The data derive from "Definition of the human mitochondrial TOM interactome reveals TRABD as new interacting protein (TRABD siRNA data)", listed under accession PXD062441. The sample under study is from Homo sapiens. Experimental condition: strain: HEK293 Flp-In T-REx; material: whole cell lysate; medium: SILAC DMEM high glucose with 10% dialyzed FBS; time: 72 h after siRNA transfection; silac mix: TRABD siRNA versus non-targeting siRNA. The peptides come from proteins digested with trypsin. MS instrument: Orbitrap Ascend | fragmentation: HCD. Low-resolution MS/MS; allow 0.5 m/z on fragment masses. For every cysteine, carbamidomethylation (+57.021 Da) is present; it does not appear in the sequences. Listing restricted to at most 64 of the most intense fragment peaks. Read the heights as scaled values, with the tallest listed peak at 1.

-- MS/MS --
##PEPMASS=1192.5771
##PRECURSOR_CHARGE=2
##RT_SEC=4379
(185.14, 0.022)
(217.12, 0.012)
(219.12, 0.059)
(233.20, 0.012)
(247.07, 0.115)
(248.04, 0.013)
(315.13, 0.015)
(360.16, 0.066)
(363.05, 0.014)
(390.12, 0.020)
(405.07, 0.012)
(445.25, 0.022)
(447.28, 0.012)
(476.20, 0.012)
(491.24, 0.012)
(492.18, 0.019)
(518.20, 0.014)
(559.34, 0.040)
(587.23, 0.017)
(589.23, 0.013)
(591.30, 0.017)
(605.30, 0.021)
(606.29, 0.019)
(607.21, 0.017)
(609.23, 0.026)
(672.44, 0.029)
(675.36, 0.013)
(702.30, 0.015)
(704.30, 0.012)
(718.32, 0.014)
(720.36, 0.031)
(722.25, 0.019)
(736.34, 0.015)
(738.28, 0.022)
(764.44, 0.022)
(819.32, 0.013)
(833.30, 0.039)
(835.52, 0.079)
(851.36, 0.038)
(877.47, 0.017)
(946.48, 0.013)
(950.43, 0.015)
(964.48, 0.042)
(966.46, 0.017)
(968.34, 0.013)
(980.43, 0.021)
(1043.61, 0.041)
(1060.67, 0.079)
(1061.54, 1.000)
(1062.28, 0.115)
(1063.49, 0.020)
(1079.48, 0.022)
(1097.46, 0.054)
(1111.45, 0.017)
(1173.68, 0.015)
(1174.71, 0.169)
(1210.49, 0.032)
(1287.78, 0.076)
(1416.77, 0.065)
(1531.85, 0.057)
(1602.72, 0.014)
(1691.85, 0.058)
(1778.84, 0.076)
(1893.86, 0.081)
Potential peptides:
1. VFIMDSCDELIPEYLNFIR[Label:13C(6)15N(4)]	0.99
Modifications: a heavy SILAC label on R19
Explained intensity: 74%
From protein: Heat shock protein HSP 90-beta (HSP90AB1, P08238)
Taxon: Homo sapiens
Observed mass: 2383.140 Da
Stretches of unproven order: V1-F2, F17-I18
Fragment assignments:
- 1061.54: y8+
- 1174.71: y9+
- 247.07: b2+
- 1893.86: y15+
- 835.52: y6+
- 1060.67: y17-H2O++
- 1287.78: y10+
- 1778.84: y14+
- 360.16: b3+
- 1416.77: y11+
- 219.12: a2+
- 1691.85: y13+
- 1531.85: y12+
- 1097.46: b9+
- 964.48: y7+
- 1043.61: y8-H2O+
- 559.34: y4+
- 1210.49: b10+
- 672.44: y5+
- 1079.48: b9-H2O+
- 185.14: y1+
- 445.25: y3+
- 675.36: b6-H2O+
- 491.24: b4+